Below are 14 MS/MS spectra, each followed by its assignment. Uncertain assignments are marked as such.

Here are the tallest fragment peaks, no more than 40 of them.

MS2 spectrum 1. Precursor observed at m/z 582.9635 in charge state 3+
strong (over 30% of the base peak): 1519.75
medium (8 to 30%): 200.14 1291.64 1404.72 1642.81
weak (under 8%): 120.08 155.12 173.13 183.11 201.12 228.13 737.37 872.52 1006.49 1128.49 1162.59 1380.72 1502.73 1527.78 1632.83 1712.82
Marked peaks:
mz,ion
1006.49,y8
1162.59,y9
1291.64,y10
1404.72,y11
1519.75,y12
1632.83,y13
228.13,b2
1502.73,y12-NH3
200.14,a2
Peptide matches:
1) NLDIERPT[Formyl]YTNLNR (prob. 20%)
2) NLDIERPTYT[Formyl]NLNR (prob. 20%)
3) anything else (prob. 60%)

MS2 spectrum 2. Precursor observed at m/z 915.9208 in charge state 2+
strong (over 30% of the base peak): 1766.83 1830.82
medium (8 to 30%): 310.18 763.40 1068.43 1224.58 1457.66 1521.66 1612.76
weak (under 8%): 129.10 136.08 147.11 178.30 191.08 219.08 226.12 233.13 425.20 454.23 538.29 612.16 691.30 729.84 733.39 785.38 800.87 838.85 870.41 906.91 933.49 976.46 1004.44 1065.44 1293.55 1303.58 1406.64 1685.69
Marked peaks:
mz,ion
147.11,y1
310.18,y2
425.20,y3
538.29,y4
763.40,y7
933.49,y9
1224.58,y12
1612.76,y15
219.08,b2
1068.43,b10
1293.55,b13
1406.64,b14
1521.66,b15
129.10,y1-H2O
1004.44,b10-CH4SO
1457.66,b15-CH4SO
191.08,a2
906.91,prec-H2O 2+
1830.82,prec
226.12,internal-PGA
454.23,internal-PGALD
136.08,immonium Y
Peptide matches:
1) M[Oxidation]APYQGPDAVPGALDYK, carrying a sodium ion in place of a proton (+21.982 Da) at an undetermined site (prob. 90%)
Protein's organism: Homo sapiens

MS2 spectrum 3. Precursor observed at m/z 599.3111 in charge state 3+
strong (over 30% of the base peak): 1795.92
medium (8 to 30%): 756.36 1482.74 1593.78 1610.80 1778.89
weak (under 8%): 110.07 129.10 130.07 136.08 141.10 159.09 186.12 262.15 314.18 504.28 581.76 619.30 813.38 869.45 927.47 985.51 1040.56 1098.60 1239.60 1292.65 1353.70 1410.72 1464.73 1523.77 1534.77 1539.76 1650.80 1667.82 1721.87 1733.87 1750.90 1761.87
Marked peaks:
mz,ion
262.15,y2
504.28,y4
619.30,y5
756.36,y6
869.45,y7
1353.70,y11
1482.74,y12
1610.80,y13
186.12,b1
314.18,b2
927.47,b7
1040.56,b8
1292.65,b10
1534.77,b12
1464.73,y12-H2O
1593.78,y13-NH3
1795.92,prec
110.07,immonium H
Peptide matches:
1) [Carbamidomethyl]-KQELEEILHDLESR (prob. 40%)
2) K[Carbamidomethyl]QELEEILHDLESR (prob. 35%)
3) anything else (prob. 25%)

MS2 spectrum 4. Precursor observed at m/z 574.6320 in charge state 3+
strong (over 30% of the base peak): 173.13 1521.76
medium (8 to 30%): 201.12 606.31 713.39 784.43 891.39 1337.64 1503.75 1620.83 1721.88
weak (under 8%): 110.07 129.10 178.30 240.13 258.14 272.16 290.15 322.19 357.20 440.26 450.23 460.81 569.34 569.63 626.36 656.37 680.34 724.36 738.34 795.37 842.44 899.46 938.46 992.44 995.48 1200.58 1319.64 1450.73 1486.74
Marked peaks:
mz,ion
440.26,y3
626.36,y5
713.39,y6
357.20,y6 2+
784.43,y7
899.46,y8
450.23,y8 2+
1200.58,y11
1337.64,y12
1450.73,y13
1521.76,y14
1620.83,y15
201.12,b2
272.16,b3
724.36,b7
938.46,b9
129.10,y1-H2O
1319.64,y12-H2O
1503.75,y14-H2O
173.13,a2
1721.88,prec
322.19,internal-AIH
110.07,immonium H
Peptide matches:
1) TVAIHSDVDASSVH[Carbamidomethyl]VK (prob. 75%)
2) anything else (prob. 25%)

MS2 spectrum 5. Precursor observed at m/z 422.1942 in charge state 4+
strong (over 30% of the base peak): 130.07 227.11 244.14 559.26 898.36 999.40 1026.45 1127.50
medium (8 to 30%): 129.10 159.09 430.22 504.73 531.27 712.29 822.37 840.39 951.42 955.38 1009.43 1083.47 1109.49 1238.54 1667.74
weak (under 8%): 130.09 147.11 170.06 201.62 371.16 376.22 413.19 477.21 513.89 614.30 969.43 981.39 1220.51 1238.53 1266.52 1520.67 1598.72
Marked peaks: no ion series assigned
Peptide matches: unknown

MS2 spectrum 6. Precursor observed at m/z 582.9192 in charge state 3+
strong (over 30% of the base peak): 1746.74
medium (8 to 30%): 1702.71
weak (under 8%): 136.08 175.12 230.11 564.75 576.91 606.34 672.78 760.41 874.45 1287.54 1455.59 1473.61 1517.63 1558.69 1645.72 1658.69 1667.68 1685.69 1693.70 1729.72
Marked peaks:
mz,ion
175.12,y1
606.34,y5
1287.54,y11
1517.63,y13
230.11,b2
576.91,prec-H2O 3+
1746.74,prec
Peptide matches:
1) TQETPSAQMEGFLNR plus a calcium ion in place of two protons (+37.947 Da), site not determined (prob. 40%)
2) anything else (prob. 60%)

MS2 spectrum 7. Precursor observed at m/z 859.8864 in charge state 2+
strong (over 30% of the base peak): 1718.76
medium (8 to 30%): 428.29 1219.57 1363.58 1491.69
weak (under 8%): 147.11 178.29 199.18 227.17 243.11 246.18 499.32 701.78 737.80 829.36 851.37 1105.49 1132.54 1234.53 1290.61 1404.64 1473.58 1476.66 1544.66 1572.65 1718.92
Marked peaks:
mz,ion
147.11,y1
246.18,y2
1105.49,y10
1234.53,y11
1363.58,y12
1476.66,y13
243.11,b2
1473.58,b13
1572.65,b14
1544.66,a14
851.37,prec-NH3 2+
1718.76,prec
Peptide matches:
1) NQLEESEFTC[Carbamidomethyl]AAAVK, carrying a sodium ion in place of a proton (+21.982 Da) at an undetermined site (prob. 40%)
2) anything else (prob. 60%)

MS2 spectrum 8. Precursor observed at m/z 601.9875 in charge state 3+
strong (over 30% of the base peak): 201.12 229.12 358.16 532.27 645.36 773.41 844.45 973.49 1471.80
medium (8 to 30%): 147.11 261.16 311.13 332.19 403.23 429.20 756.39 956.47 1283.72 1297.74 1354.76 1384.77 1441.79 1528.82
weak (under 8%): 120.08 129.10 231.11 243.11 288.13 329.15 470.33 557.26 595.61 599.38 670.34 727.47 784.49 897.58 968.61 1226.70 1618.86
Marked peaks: no ion series assigned
Peptide matches: unassigned

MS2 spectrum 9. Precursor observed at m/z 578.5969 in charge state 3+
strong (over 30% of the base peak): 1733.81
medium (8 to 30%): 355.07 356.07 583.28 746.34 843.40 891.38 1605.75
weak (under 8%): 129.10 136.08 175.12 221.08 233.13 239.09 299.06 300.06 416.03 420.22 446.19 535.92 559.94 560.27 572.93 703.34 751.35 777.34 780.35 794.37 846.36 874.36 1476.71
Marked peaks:
mz,ion
175.12,y1
420.22,y4
583.28,y5
746.34,y6
843.40,y7
777.34,b6
891.38,b7
446.19,b7 2+
874.36,b7-NH3
136.08,immonium Y
Peptide matches:
1) KFEE[Carbamidomethyl]EGNPYYSSAR (prob. 10%)
2) KFEEE[Carbamidomethyl]GNPYYSSAR (prob. 10%)
3) KFE[Carbamidomethyl]EEGNPYYSSAR (prob. 10%)
4) anything else (prob. 70%)

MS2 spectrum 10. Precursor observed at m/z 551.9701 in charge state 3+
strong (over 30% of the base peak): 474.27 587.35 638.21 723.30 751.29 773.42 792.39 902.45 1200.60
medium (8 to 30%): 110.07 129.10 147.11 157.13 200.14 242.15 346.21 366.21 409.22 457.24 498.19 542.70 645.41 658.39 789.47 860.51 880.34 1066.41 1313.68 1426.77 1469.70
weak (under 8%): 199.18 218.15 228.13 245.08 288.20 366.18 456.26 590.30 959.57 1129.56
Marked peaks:
mz,ion
288.20,y2
792.39,y6
1129.56,y9
1200.60,y10
1313.68,y11
1426.77,y12
228.13,b2
959.57,b9
366.21,b7-H2O 2+
200.14,a2
409.22,internal-IASH
110.07,immonium H
Peptide matches:
1) QVLIASHLPS[Formyl]YELR (prob. 80%)
2) anything else (prob. 20%)

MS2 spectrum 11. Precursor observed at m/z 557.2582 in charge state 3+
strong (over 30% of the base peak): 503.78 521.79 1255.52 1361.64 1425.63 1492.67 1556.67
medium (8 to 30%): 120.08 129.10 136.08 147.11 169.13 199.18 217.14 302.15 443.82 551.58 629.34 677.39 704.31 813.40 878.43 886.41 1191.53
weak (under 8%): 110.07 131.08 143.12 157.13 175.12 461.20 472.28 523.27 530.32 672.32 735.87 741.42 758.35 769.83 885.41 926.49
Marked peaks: no ion series assigned
Peptide matches: unidentified

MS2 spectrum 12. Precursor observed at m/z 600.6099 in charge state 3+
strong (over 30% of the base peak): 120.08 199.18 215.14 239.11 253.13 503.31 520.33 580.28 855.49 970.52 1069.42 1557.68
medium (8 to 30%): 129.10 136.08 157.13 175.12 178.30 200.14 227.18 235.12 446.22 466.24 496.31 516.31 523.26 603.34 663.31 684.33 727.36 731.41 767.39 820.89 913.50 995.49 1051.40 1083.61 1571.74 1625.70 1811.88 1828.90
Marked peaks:
mz,ion
175.12,y1
516.31,y4
603.34,y5
731.41,y6
1557.68,y13
1069.42,b9
1625.70,b14
1051.40,b9-H2O
215.14,a2
Peptide matches:
1) EIC[Carbamidomethyl]ELTGIDQSVLER and a calcium ion in place of two protons (+37.947 Da), position not fixed by the fragments (prob. 40%)
2) anything else (prob. 60%)

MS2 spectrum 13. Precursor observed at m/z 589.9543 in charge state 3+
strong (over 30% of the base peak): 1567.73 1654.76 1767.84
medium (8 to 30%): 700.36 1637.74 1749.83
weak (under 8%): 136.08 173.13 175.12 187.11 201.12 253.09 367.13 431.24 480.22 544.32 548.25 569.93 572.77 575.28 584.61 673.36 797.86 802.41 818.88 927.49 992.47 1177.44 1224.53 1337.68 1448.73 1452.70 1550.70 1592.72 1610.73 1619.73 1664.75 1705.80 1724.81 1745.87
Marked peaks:
mz,ion
175.12,y1
431.24,y3
544.32,y4
673.36,y5
802.41,y6
1452.70,y12
1567.73,y13
1654.76,y14
201.12,b2
548.25,b10 2+
1224.53,b11
1550.70,y13-NH3
1637.74,y14-NH3
818.88,y14-H2O 2+
173.13,a2
1767.84,prec
Peptide matches:
1) LSDDNTIGKEEIQQR plus a sodium ion in place of a proton (+21.982 Da), site not determined (prob. 90%)
Protein's organism: Homo sapiens

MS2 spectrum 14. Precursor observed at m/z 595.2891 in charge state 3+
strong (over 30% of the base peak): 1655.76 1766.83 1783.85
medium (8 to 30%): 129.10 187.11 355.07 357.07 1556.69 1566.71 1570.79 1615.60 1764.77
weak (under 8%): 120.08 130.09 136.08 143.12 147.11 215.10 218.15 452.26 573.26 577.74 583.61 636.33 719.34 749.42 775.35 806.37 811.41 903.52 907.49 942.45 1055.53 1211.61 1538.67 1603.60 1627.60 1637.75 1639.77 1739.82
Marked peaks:
mz,ion
147.11,y1
218.15,y2
1211.61,y11
1556.69,y14
1655.76,y15
719.34,b13 2+
1566.71,b14
1637.75,b15
129.10,y1-H2O
130.09,y1-NH3
1538.67,y14-H2O
775.35,b14-NH3 2+
1783.85,prec
Peptide matches:
1) KVDDDLGTIESLEEAK + a sodium ion in place of a proton (+21.982 Da) (site open) (prob. 40%)
2) anything else (prob. 60%)

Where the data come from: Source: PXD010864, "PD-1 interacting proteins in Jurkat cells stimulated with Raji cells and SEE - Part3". Species sampled: Homo sapiens. enzyme=trypsin. Instrument used: Orbitrap Fusion Lumos. Fragment peaks have been charge-reduced to 1+ wherever their charge could be determined.